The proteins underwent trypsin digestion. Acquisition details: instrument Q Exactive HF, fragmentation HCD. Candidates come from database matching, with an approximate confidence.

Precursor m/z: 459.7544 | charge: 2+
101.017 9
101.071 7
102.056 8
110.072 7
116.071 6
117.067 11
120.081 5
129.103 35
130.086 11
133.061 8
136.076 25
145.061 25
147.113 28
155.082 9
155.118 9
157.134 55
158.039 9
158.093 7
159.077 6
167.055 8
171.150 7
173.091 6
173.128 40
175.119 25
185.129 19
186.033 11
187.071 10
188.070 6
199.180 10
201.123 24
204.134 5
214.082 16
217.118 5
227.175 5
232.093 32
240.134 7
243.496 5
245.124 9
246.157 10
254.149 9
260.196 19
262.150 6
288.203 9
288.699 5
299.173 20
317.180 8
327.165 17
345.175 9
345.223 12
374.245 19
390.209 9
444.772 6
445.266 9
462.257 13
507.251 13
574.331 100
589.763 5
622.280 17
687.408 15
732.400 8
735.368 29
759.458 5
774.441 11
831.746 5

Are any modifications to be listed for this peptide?
Modifications to report: none.

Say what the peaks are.
175.12 -> y1; 262.15 -> y2; 390.21 -> y3; 574.33 -> y5; 687.41 -> y6; 774.44 -> y7; 145.06 -> b2; 232.09 -> b3; 345.18 -> b4; 158.09 -> y1-NH3; 245.12 -> y2-NH3; 214.08 -> b3-H2O; 327.17 -> b4-H2O; 117.07 -> a2; 317.18 -> a4; 101.07 -> immonium Q

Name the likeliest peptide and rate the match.
1) SGSIIAQSR	0.99

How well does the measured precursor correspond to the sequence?
The calculated m/z comes out at 459.7538, for an error of +1.3 ppm.

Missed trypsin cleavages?
None.

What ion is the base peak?
For m/z 574.331, the assignment is y5: the last 5 residues (IAQSR), charge 1+.